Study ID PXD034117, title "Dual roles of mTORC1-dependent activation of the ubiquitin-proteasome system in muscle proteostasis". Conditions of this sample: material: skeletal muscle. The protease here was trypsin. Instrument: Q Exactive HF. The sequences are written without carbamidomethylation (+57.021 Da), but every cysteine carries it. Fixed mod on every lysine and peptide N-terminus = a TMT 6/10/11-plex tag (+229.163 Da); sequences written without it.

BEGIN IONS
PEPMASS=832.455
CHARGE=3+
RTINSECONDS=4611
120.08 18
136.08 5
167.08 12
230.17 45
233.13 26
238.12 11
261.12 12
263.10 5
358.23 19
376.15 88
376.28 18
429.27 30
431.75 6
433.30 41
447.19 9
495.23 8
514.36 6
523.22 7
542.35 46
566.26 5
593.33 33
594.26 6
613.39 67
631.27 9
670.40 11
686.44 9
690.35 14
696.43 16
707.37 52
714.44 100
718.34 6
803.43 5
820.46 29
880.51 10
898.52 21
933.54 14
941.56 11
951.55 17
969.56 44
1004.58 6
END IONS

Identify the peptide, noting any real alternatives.
QALATPSAPYDFALLNCGK
Reliability: 0.99

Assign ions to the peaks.
714.44 b5 | 376.15 int PYD | 613.39 b4 | 707.37 y4 | 542.35 b3 | 230.17 whole tag | 969.56 b8 | 433.30 y2 | 593.33 y3 | 429.27 b2 | 820.46 y5 | 233.13 int PY-28 | 898.52 b7 | 358.23 b1 | 120.08 immonium F | 376.28 y1 | 951.55 b8-18 | 696.43 b5-18 | 690.35 y4-17 | 933.54 y6 | 261.12 int PY | 941.56 a8 | 880.51 b7-18 | 447.19 int APYD | 686.44 a5 | 631.27 int PSAPYD | 523.22 int PYDF | 594.26 int PYDFA | 514.36 a3 | 1004.58 y7 | 136.08 immonium Y | 803.43 y5-17 | 263.10 int DF

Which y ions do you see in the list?
y1, y2, y3, y4, y5, y6 and y7.

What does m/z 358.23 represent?
m/z 358.23: b1, the first residue (Q), charge 1+.

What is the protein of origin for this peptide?
Myomesin-3 (Myom3, A2ABU4), residues 697 to 715.

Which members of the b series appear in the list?
b1, b2, b3, b4, b5, b7 and b8.